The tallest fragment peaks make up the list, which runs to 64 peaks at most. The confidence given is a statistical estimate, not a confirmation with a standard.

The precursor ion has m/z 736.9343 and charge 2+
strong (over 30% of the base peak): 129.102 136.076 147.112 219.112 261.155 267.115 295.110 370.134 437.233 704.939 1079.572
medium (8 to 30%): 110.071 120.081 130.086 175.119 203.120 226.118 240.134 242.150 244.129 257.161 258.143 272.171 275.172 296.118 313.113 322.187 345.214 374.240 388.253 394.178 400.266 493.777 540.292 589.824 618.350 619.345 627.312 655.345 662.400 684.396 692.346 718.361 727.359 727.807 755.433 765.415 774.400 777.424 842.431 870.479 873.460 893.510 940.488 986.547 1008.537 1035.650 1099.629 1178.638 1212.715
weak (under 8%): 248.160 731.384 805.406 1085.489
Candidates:
#1 RAVM[Oxidation]VSNVLLINK - high, 99%
Theoretical neutral mass: 1471.8545 Da | Mass error: -0.3 ppm | Cleavages seen: 6 of 12 | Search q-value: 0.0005 | Protein match: Guanine deaminase (Gda, Q9R111) | Location: 345-357 | Observed mass: 1471.854 Da
Interpreted peaks: y1-18 = 129.102, y1-17 = 130.086, y1 = 147.112, y2-17 = 244.129, y2 = 261.155, y3 = 374.240, b8(2+) = 437.233, b9(2+) = 493.777, parent-64(2+) = 704.939, b7 = 774.400, b8 = 873.460, b9 = 986.547, b10 = 1099.629, b11 = 1212.715

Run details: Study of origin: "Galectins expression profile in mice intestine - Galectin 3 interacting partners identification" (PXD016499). Sample source (organism): Mus musculus. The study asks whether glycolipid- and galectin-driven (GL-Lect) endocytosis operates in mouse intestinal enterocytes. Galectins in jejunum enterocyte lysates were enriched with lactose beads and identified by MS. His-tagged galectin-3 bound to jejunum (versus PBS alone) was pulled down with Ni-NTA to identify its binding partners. Sample details: strain: C57BL/6; material: jejunum enterocytes. enzyme=trypsin. Fragmentation technique: HCD.